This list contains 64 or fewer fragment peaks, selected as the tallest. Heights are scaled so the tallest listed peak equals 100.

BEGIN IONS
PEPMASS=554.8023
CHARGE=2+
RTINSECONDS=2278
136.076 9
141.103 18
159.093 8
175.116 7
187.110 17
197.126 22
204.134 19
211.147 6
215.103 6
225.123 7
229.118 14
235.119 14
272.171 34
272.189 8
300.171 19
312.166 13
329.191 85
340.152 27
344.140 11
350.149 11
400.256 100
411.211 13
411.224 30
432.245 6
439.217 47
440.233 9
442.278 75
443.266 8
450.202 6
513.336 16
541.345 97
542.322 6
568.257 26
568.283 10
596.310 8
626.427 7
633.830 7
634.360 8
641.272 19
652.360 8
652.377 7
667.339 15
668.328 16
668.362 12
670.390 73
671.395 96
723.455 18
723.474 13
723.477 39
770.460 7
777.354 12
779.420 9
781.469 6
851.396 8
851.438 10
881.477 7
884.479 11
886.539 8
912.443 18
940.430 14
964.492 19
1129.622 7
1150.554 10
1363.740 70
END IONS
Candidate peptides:
- (-17.03)-QIDVEVIGPR | 99%
Mods: cyclisation to pyroglutamate on the N-terminus; Molecular formula: C49H81N13O16; Theoretical neutral mass: 1107.5924 Da; Mass error: -2.1 ppm; Intensity explained: 42%; Bonds covered: 8 of 9; Precursor neutral mass: 1107.590 Da; Order not shown by the fragments: Q1-I2
Annotated peaks: {"175.116": "y1", "197.126": "a2", "225.123": "b2", "272.171": "y2", "312.166": "y3-NH3", "329.191": "y3", "340.152": "b3", "411.224": "a4", "439.217": "b4", "442.278": "y4", "541.345": "y5", "568.257": "b5", "652.377": "y6-H2O", "667.339": "b6", "670.390": "y6", "884.479": "y8"}

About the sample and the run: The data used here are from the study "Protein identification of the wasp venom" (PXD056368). Conditions of this sample: organism: Vespa mandarinia; material: venom sac (female wasp); extract: acetone-precipitated protein, SDS-PAGE in-gel tryptic digest. Cleavage enzyme: trypsin. Spectra were acquired on TripleTOF 5600+.